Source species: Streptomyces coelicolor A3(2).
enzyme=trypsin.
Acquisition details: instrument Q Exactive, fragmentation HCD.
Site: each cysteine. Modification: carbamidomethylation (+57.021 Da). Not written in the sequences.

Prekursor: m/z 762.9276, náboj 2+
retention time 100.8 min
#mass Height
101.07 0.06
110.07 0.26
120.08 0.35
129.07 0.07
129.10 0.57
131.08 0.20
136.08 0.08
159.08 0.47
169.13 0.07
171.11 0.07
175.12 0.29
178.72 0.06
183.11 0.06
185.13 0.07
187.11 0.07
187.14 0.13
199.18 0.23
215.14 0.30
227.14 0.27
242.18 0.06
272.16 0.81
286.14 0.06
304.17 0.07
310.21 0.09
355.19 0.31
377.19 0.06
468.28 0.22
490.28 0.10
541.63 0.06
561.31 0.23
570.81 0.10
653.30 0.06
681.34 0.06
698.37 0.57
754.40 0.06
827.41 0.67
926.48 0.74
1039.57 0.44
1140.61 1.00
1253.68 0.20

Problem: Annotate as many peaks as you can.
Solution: y1 = 175.12, y3 = 377.19, y4 = 490.28, y5 = 561.31, y6 = 698.37, y7 = 827.41, y8 = 926.48, y9 = 1039.57, y10 = 1140.61, y10++ = 570.81, y11 = 1253.68, b2 = 159.08, b3 = 272.16, y6-NH3 = 681.34, b5-H2O = 468.28, a2 = 131.08, internal AL = 185.13, internal IT-CO = 187.14, internal IT = 215.14, imm(H) = 110.07

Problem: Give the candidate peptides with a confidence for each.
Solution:
* SALITLVEHALMAR	firm